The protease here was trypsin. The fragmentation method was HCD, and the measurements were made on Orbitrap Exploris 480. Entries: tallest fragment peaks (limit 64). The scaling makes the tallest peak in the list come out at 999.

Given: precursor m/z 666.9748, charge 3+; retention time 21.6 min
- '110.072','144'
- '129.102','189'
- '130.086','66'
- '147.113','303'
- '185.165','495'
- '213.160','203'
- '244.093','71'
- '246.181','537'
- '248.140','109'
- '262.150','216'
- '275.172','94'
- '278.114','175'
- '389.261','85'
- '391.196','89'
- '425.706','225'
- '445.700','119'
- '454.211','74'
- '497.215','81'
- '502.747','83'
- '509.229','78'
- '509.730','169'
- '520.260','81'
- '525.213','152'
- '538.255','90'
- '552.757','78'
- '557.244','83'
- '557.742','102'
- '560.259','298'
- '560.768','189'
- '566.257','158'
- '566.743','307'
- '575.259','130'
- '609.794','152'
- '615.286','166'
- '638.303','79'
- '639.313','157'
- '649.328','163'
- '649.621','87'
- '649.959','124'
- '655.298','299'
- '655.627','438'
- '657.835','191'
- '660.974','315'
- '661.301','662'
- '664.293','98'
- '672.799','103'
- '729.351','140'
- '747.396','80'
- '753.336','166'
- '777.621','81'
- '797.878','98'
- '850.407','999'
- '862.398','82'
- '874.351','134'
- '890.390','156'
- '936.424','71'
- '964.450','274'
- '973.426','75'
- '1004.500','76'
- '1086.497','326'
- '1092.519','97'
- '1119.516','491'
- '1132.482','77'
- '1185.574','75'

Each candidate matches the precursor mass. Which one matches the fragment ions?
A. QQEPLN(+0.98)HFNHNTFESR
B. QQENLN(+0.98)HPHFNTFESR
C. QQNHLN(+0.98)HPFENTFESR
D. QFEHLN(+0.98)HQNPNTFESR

Answer: D

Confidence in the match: very strong
What each peak is: H immonium 110.072 | a2 248.140 | y2 262.150 | y3 391.196 | y7²⁺ 425.706 | b7-NH3²⁺ 445.700 | b7²⁺ 454.211 | b8-H2O²⁺ 509.229 | b8-NH3²⁺ 509.730 | y4-H2O 520.260 | b4-NH3 525.213 | y4 538.255 | b9-H2O²⁺ 566.257 | b9-NH3²⁺ 566.743 | b9²⁺ 575.259 | y10²⁺ 615.286 | b5-NH3 638.303 | y5 639.313 | p-H2O³⁺ 660.974 | p-NH3³⁺ 661.301 | y11-NH3²⁺ 664.293 | y11²⁺ 672.799 | y12²⁺ 729.351 | y13²⁺ 797.878 | y7 850.407 | y14²⁺ 862.398 | b7-NH3 890.390 | y8 964.450 | y9 1092.519 | b9-NH3 1132.482